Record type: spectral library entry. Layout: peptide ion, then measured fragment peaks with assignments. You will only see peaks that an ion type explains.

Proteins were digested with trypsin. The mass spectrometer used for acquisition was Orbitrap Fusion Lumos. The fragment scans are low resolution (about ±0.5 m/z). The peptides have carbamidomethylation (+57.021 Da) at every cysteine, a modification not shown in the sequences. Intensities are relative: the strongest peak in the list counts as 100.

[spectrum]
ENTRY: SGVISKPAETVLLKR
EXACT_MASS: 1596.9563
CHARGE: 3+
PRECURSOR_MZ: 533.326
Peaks
216.2/12 = a3,
244.2/21 = b3,
265.3/6 = y4^2+,
303.3/5 = y2,
329.3/5 = a4,
357.2/5 = b4,
365.4/8 = y6^2+,
416.3/18 = y3,
444.3/5 = b5,
452.6/18 = y12^3+,
476.9/5 = b10-18^2+,
485.6/26 = y13^3+ or b10^2+,
514.0/67 = y9^2+,
529.5/35 = y4,
578.0/26 = y10^2+,
612.7/6 = y11-18^2+,
621.6/77 = y11^2+,
628.5/13 = y5,
678.2/100 = y12^2+,
727.7/25 = y13^2+,
729.5/14 = y6,
756.2/15 = y14^2+,
858.5/10 = y7,
869.6/9 = b9,
929.7/8 = y8,
952.6/9 = b10-18,
970.6/15 = b10,
1026.7/94 = y9,
1069.7/7 = b11
Certainty: high, 99%

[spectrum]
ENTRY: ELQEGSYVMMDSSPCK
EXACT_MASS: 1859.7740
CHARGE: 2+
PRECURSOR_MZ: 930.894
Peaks
215.2/13 = a2,
353.2/19 = b3-18,
371.2/17 = b3,
404.3/44 = y3,
482.3/9 = b4-18,
491.3/9 = y4,
578.3/21 = y5,
693.4/34 = y6,
809.8/12 = y14^2+,
824.4/34 = y7,
955.4/100 = y8,
1054.6/51 = y9,
1217.5/43 = y10,
1304.6/35 = y11,
1361.7/87 = y12,
1490.7/65 = y13,
1601.7/10 = y14-17
Certainty: high, 99%

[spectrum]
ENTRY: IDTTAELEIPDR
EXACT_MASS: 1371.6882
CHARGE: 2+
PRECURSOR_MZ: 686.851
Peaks
175.1/10 = y1,
201.2/6 = a2,
229.2/16 = b2,
312.2/6 = b3-18,
330.2/9 = b3,
370.3/6 = y3-17,
387.2/50 = y3,
403.2/5 = a4,
413.3/6 = b4-18,
484.3/7 = b5-18,
500.3/37 = y4,
611.5/7 = y5-18,
613.3/8 = b6-18,
629.4/53 = y5,
631.4/6 = b6,
678.1/12 = precursor-18^2+,
725.4/5 = y6-17,
742.4/69 = y6,
853.5/9 = y7-18,
871.5/83 = y7,
942.5/100 = y8,
1025.4/6 = y9-18,
1043.6/52 = y9,
1144.6/49 = y10,
1241.8/8 = y11-18,
1259.7/47 = y11
Certainty: high, 99%

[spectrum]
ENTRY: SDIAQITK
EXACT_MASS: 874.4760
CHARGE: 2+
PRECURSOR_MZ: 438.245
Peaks
175.1/14 = a2,
203.1/14 = b2,
230.3/4 = y2-18,
248.3/13 = y2,
288.2/4 = a3,
316.2/7 = b3,
337.4/6 = y6^2+,
343.3/4 = y3-18,
361.3/14 = y3,
387.3/5 = b4,
471.3/8 = y4-18,
472.3/10 = y4-17,
489.4/21 = y4,
560.4/100 = y5,
673.5/59 = y6,
788.5/16 = y7
Certainty: high, 99%